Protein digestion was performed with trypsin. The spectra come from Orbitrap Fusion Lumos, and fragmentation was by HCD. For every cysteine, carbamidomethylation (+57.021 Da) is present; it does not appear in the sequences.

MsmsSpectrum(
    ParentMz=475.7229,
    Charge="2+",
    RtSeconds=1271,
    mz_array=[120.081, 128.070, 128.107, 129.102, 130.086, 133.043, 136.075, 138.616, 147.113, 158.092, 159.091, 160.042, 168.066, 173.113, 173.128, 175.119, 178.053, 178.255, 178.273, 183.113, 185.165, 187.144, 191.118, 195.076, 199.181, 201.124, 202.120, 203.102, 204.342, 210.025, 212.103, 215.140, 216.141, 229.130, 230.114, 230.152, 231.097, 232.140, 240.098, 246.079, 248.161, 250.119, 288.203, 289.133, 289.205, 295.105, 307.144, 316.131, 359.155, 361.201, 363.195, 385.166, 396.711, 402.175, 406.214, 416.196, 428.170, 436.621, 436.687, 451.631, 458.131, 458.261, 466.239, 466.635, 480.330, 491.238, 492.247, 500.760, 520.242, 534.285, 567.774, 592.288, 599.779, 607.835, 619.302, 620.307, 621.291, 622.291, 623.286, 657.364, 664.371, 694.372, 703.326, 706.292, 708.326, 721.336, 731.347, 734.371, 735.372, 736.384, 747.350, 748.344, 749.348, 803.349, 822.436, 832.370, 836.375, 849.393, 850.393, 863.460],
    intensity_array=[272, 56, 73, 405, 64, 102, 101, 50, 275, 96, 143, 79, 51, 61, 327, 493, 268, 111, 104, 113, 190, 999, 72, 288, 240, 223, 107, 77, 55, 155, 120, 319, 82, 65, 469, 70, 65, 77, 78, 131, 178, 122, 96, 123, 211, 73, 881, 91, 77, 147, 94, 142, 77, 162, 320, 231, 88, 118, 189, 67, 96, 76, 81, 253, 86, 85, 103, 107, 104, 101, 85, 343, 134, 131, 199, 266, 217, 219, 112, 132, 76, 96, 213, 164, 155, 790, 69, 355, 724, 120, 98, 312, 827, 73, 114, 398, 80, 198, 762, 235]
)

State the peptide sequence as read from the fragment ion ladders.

Neutral precursor mass: 949.431 Da, from m/z 475.7229 at charge 2+.

y-ion ladder, read starting at the C-terminus, from H2O plus a proton (19.018):
y1 147.113: +128.095 = K
y2 307.144: +160.031 = C(+57.02)
y3 406.214: +99.070 = V
y4 592.288: +186.074 = W
y5 721.336: +129.048 = E
y6 849.393: +128.057 = Q
From the last y ion to the intact peptide (MH+): 101.05 = T

b series from the N-terminal end, starting value H+ (1.007):
b2 230.114: +229.107 = possibly Q + T (order not shown)
b3 359.155: +129.041 = E

It matches TQEWVCK, which is 949.433 Da by calculation.

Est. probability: 99%
Fragment matches:
y2: 307.144
y5: 721.336
b2: 230.114
y1-H2O: 129.102
y6-NH3: 832.370
y4: 592.288
y3: 406.214
y1: 147.113
y6-H2O^2: 416.196
y5-H2O: 703.326
y6: 849.393
Imm-W: 159.091
y2-H2O: 289.133
b2-H2O: 212.103
a2: 202.120
Imm-C(cam): 133.043
b3: 359.155
y1-NH3: 130.086